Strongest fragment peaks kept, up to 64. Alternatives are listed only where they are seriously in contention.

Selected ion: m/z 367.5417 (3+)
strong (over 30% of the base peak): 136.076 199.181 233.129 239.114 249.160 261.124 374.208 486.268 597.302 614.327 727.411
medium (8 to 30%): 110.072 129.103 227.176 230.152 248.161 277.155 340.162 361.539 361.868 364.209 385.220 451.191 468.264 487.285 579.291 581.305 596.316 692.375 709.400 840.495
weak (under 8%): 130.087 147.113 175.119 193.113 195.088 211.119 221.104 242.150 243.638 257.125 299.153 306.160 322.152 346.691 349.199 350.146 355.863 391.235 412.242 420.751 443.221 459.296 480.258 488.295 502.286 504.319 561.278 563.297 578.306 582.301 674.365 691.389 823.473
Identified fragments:
147.113	y1 +K
248.161	y2 +T
385.220	y3 +H
193.113	y3++
486.268	y4 +T
243.638	y4++
614.327	y5 +Q
727.411	y6 +I
364.209	y6++
840.495	y7 +I
420.751	y7++
502.286	y8++ +Y
261.124	b2 +PY
374.208	b3 +I
129.103	y1-H2O
130.087	y1-NH3
230.152	y2-H2O
596.316	y5-H2O
597.302	y5-NH3
299.153	y5-NH3++
709.400	y6-H2O
823.473	y7-NH3
412.242	y7-NH3++
233.129	a2
361.539	precursor-H2O+++
361.868	precursor-NH3+++
199.181	internal II-CO
211.119	internal TH-CO
221.104	internal TH-H2O
227.176	internal II
239.114	internal TH
242.150	internal IQ
249.160	internal YI-CO
277.155	internal YI
322.152	internal THT-H2O
340.162	internal THT
480.258	internal IQTH
110.072	Imm-H
136.076	Imm-Y
Best match: PYIIQTHTK (0.99)
Formula: C51H81N13O14 | Monoisotopic mass: 1099.6026 Da | Precursor error: +0.6 ppm | Cleavages seen: 8 of 8 | Organism: Homo sapiens | Residues whose order the peaks leave open: none

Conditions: Organism(s): Homo sapiens. Spectra were acquired by HCD fragmentation.